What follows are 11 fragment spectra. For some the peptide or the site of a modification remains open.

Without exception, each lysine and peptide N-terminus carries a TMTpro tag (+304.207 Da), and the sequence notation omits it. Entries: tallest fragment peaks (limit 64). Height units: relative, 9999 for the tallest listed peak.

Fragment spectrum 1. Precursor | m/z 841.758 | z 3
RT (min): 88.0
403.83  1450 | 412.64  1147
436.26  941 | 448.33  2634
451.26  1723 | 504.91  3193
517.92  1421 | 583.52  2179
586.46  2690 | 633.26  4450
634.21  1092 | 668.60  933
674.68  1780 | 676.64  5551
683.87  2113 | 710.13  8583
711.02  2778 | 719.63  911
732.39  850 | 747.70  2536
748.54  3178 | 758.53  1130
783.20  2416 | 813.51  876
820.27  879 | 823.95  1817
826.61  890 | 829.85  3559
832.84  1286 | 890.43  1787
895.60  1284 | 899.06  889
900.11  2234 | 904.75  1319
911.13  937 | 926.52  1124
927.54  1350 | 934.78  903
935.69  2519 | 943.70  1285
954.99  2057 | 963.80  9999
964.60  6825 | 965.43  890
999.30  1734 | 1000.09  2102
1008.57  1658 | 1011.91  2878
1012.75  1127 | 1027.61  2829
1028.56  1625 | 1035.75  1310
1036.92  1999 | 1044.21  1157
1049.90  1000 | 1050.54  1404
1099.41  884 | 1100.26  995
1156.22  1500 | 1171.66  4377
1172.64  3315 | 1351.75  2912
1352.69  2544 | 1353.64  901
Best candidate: unknown

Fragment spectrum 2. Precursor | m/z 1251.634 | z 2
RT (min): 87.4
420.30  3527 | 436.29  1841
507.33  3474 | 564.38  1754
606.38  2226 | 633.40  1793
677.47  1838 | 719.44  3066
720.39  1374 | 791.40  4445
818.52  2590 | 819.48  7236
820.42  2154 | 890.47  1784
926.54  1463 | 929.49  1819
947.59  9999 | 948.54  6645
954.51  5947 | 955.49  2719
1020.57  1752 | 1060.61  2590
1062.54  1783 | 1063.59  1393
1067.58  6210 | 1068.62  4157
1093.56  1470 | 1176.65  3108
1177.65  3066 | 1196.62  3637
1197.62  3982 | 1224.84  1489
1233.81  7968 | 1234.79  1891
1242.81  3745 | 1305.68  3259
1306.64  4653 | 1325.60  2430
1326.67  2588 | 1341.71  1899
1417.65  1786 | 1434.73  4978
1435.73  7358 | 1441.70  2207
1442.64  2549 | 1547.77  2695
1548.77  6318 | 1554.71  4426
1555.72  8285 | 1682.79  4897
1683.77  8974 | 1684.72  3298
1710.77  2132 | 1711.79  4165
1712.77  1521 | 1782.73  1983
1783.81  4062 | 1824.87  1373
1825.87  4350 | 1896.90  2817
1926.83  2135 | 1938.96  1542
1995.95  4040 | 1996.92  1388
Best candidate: DGSLNYIEENDEVLVAGFGR picked at isotope +1 (65%); or DGSLNYIEEN[+0.9840]DEVLVAGFGR (35%)
Deamidation and a 13C precursor both add about 1 Da.
Peak assignments (best match):
436.29,y4
507.33,y5
606.38,y6
719.44,y7
818.52,y8
947.59,y9
1062.54,y10
1176.65,y11
1305.68,y12
1434.73,y13
1547.77,y14
1710.77,y15
1824.87,y16
420.30,b1
564.38,b3
677.47,b4
791.40,b5
954.51,b6
1067.58,b7
1196.62,b8
1325.60,b9
1554.71,b11
1683.77,b12
1782.73,b13
929.49,y9-H2O
1417.65,y13-NH3
926.54,a6
720.39,y7 iso1
948.54,y9 iso1
955.49,b6 iso1
1063.59,y10 iso1
1068.62,b7 iso1
1684.72,b12 iso1

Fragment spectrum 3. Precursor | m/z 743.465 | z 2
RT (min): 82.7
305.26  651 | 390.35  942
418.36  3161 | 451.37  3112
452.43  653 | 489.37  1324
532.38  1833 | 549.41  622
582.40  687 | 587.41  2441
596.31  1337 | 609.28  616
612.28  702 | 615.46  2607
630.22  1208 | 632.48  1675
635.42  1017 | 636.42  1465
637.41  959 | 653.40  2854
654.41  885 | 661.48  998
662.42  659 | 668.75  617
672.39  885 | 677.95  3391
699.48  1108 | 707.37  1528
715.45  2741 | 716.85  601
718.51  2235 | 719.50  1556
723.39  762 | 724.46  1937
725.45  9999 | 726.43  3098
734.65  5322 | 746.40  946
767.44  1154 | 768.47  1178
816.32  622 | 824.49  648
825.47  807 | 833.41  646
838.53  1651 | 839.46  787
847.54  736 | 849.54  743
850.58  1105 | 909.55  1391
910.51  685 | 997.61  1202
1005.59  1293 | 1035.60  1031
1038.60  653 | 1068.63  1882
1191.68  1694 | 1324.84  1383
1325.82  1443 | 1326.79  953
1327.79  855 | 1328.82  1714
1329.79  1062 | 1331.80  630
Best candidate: LAFMGPLK picked at isotope +1 (99%)
Peak assignments:
451.37,y1
661.48,y3
718.51,y4
849.54,y5
418.36,b1
489.37,b2
636.42,b3
767.44,b4
824.49,b5
390.35,a1
452.43,y1 iso1

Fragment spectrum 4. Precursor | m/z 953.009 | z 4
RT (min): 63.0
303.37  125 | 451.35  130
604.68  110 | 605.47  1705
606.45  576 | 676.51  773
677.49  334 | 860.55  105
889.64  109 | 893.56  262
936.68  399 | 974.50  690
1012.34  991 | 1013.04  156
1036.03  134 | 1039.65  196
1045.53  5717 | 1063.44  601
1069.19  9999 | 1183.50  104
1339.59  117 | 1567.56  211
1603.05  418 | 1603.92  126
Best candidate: NHKEEMSQLTGQNSGDVNVEINVAPGK picked at isotope +1 (25%); or NHKEEMSQLTGQN[+0.9840]SGDVNVEINVAPGK (20%); or N[+0.9840]HKEEMSQLTGQNSGDVNVEINVAPGK (20%); or NHKEEMSQLTGQ[+0.9840]NSGDVNVEINVAPGK (10%); or something unlisted (25%)
Peak assignments (best match):
451.35,y1
605.47,y3
676.51,y4
889.64,y6
893.56,b19+++
1012.34,b22+++
606.45,y3 iso1
677.49,y4 iso1

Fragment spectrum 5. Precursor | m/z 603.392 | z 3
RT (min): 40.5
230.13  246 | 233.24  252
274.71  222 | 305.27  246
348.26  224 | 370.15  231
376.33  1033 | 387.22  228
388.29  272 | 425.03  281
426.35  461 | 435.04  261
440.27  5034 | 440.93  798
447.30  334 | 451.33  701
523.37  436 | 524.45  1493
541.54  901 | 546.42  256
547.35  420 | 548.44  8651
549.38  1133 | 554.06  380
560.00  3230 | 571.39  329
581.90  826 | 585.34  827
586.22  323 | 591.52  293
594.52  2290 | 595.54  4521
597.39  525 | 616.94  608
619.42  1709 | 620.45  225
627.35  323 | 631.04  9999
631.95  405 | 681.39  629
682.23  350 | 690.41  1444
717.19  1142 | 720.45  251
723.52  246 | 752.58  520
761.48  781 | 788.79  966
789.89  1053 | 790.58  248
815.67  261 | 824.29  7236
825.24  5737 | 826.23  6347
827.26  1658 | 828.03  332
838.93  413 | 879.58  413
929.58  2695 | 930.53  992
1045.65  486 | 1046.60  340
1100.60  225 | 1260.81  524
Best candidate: AAKPAAAAPK (99%)
Peak assignments:
451.33,y1
548.44,y2
274.71,y2++
619.42,y3
690.41,y4
761.48,y5
929.58,y7
681.39,y8++
717.19,y9++
376.33,b1
447.30,b2
879.58,b3
440.27,b3++
524.45,b5++
560.00,b6++
595.54,b7++
1260.81,b8
631.04,b8++
348.26,a1
549.38,y2 iso1
620.45,y3 iso1
930.53,y7 iso1

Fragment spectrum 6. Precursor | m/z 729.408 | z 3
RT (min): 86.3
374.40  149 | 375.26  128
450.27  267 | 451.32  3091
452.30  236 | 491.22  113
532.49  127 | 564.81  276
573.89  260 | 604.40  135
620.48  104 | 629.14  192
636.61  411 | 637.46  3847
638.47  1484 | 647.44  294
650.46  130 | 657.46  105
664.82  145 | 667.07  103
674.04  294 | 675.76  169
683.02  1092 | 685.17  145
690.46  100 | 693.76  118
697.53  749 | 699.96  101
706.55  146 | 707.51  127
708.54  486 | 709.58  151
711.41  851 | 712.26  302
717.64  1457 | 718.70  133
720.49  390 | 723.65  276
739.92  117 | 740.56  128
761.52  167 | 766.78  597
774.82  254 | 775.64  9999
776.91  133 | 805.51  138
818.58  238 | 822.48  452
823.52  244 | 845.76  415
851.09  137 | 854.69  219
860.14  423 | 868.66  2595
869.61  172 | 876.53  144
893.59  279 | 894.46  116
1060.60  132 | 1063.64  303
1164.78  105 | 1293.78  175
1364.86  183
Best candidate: WLLTSGTTEANAWK (99%)
Peak assignments:
451.32,y1
637.46,y2
708.54,y3
822.48,y4
893.59,y5
717.64,b3
818.58,b4
1063.64,b7
647.44,b9++
683.02,b10++
775.64,b12++
868.66,b13++
573.89,b8-H2O++
674.04,b10-H2O++
723.65,p-H2O+++
452.30,y1 iso1
638.47,y2 iso1
709.58,y3 iso1
718.70,b3 iso1
823.52,y4 iso1
894.46,y5 iso1

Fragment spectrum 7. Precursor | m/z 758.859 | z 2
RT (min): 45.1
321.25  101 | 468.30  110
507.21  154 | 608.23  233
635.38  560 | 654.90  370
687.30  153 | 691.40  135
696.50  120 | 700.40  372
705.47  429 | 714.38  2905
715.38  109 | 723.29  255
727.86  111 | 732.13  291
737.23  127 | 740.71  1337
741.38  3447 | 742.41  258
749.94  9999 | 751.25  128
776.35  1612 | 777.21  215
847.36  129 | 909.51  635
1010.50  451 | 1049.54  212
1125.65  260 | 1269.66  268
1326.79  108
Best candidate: YDSAPATDGSGTA (99%)
Peak assignments:
608.23,y7
776.35,y9
1049.54,y12
468.30,b1
741.38,b4
909.51,b6
1010.50,b7
1125.65,b8
1269.66,b10
723.29,b4-H2O
749.94,p-H2O++
742.41,b4 iso1
777.21,y9 iso1

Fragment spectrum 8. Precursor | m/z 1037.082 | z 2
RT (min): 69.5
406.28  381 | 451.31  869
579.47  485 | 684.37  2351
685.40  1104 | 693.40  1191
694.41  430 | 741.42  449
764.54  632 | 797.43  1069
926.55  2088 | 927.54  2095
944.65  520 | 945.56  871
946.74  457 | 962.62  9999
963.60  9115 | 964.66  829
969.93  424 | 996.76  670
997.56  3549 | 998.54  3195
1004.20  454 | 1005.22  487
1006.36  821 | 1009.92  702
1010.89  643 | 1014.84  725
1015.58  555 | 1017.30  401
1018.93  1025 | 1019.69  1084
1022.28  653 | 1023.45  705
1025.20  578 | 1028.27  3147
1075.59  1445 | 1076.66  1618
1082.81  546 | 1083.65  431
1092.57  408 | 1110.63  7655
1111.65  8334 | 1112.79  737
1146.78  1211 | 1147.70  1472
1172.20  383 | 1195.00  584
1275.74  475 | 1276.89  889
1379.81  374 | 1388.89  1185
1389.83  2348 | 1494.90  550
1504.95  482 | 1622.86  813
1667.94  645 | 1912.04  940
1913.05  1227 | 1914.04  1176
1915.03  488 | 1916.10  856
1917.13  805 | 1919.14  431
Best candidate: TYDLEALPTANQK picked at isotope +1 (80%); or TYDLEALPTAN[+0.9840]QK (20%)
Deamidation and a 13C precursor both add about 1 Da.
Peak assignments (best match):
451.31,y1
579.47,y2
693.40,y3
764.54,y4
962.62,y6
1075.59,y7
1146.78,y8
1275.74,y9
1388.89,y10
406.28,b1
684.37,b3
797.43,b4
926.55,b5
997.56,b6
1110.63,b7
1379.81,b10
944.65,y6-H2O
945.56,y6-NH3
1092.57,b7-H2O
685.40,b3 iso1
694.41,y3 iso1
946.74,y6-NH3 iso1

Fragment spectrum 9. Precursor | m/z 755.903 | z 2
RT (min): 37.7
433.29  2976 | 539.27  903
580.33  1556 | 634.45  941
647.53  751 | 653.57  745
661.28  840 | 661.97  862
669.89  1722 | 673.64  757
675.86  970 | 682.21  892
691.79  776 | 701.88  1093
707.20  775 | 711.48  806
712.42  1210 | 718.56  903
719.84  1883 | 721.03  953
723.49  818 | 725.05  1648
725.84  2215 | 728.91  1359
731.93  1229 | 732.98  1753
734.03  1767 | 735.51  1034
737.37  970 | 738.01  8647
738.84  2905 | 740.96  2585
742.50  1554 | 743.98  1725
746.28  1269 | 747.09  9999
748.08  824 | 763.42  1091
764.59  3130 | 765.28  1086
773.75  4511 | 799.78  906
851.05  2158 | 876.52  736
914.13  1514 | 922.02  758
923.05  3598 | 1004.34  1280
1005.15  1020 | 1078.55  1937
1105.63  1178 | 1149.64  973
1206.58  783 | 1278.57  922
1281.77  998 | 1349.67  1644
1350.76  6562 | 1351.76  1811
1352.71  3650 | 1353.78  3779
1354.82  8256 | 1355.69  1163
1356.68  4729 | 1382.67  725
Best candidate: unidentified

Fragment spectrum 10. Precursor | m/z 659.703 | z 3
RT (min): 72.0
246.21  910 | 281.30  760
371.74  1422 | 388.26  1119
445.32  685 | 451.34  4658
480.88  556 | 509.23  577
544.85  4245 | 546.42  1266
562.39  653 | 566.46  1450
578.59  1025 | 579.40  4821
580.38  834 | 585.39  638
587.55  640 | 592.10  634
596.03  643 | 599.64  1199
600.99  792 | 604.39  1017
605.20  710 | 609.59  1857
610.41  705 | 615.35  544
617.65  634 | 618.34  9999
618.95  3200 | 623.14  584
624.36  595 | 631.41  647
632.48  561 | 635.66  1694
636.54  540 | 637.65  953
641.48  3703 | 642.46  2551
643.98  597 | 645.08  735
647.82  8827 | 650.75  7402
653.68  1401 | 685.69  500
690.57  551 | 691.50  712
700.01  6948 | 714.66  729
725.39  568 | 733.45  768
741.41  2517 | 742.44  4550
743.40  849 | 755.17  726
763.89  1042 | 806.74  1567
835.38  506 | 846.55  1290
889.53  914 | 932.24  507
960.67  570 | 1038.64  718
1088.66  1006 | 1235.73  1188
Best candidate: ALN[+0.9840]EINQFYQK (95%)
Peak assignments:
451.34,y1
579.40,y2
742.44,y3
371.74,y3++
889.53,y4
445.32,y4++
509.23,y5++
566.46,y6++
623.14,y7++
604.39,b3
733.45,b4
846.55,b5
960.67,b6
480.88,b6++
1088.66,b7
544.85,b7++
1235.73,b8
618.34,b8++
700.01,b9++
763.89,b10++
562.39,y2-NH3
725.39,y3-NH3
609.59,b8-H2O++
653.68,p-H2O+++
580.38,y2 iso1
743.40,y3 iso1

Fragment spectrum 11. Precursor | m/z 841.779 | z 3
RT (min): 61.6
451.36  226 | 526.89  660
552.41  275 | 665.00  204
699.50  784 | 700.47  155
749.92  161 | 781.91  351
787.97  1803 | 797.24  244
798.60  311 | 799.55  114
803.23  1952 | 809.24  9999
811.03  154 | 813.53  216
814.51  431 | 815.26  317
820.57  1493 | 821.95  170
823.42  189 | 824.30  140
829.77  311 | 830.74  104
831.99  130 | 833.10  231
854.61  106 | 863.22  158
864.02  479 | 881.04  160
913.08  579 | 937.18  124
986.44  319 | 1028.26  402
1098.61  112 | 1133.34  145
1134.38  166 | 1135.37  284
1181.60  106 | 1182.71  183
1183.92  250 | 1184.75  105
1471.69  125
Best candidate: KTVDM[+15.9949]ES[+79.9663]TEVFTK (95%)
Peak assignments:
451.36,y1
552.41,y2
798.60,y4
1471.69,y9
526.89,b4++
665.00,b6++
913.08,b10++
986.44,b11++
820.57,b2-H2O
814.51,b9-H3PO4++
864.02,b10-H3PO4++
1028.26,b12-H2O++
809.24,p-H3PO4+++
799.55,y4 iso1

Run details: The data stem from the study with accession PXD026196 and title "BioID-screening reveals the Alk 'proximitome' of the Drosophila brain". This sample is of Drosophila melanogaster origin. The study maps proteins in proximity to the receptor tyrosine kinase Alk in the Drosophila larval brain by in vivo proximity labelling with BirA*, TurboID and miniTurbo fused to endogenous Alk via CRISPR/Cas9 knock-in. Biotinylated proteins were enriched on streptavidin and quantified by multiplexed TMTpro LC-MS/MS against control brains. Streptavidin pull-down of biotinylated proteins from larval brains, on-bead LysC/trypsin digestion, TMTpro labelling, high-pH reversed-phase fractionation; nanoLC C18 on Orbitrap Fusion Lumos, data-dependent SPS-MS3 reporter quantitation. Enzymatic digestion was performed using trypsin. The spectra come from Orbitrap Fusion Lumos, and fragmentation was by CID. Expect fragment mass errors of up to 0.5 m/z.